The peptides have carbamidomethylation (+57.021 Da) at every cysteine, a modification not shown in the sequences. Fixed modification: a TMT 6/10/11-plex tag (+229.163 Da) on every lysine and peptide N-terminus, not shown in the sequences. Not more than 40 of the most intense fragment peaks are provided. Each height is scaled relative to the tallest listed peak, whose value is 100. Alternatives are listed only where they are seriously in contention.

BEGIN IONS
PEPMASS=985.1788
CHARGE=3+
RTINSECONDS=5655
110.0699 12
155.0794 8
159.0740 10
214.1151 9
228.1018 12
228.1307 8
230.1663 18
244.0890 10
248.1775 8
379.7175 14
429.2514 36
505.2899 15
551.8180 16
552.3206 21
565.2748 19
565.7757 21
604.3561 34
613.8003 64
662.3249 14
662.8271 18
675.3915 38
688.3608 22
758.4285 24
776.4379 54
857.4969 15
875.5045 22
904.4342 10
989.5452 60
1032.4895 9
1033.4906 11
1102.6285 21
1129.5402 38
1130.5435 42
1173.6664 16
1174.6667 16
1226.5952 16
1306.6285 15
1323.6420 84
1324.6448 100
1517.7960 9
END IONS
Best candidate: FGAVATVNLATGEGLPPPGASEGALGAGSR [high]
Formula: C126[13C]4H210N35[15N]O42 | Monoisotopic mass: 2952.5508 Da | Error: -12.3 ppm | Cleavages seen: 15 of 29 | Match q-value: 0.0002 | From protein: Phospholipid phosphatase-related protein type 3 (Plppr3, Q7TPB0) | Protein's organism: Mus musculus | Precursor neutral mass: 2952.515 Da | Stretches of unproven order: F1-A3, T11-G14, G19-A20, S21-E22, G23-R30
Interpreted peaks:
688.3608: y8
904.4342: y10
1032.4895: y12
1129.5402: y13
565.2748: y13++
1226.5952: y14
613.8003: y14++
1323.6420: y15
662.3249: y15++
505.2899: b3
604.3561: b4
675.3915: b5
776.4379: b6
875.5045: b7
989.5452: b8
1102.6285: b9
1173.6664: b10
1517.7960: b14
1306.6285: y15-NH3
758.4285: b6-H2O
857.4969: b7-H2O
155.0794: internal-PG
159.0740: internal-TG
214.1151: internal-VN
228.1307: internal-NL
244.0890: internal-GEG
230.1663: tag ion
565.7757: y13++ iso1
662.8271: y15++ iso1
1033.4906: y12 iso1
1130.5435: y13 iso1
1174.6667: b10 iso1
1324.6448: y15 iso1

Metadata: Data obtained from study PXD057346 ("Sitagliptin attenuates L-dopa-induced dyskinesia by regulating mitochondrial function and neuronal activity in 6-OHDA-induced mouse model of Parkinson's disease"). Taxonomy: Mus musculus. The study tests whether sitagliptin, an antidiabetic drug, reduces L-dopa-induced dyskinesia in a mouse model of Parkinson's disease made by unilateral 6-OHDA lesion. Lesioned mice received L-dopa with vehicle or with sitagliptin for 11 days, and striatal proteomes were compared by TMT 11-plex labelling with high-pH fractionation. Experimental condition: run type: fraction series; material: striatum; mixed conditions: vehicle + L-dopa and sitagliptin + L-dopa; fraction: fraction 09. For digestion, trypsin was used. The measurements used Orbitrap Exploris 240 as the mass spectrometer and HCD for fragmentation.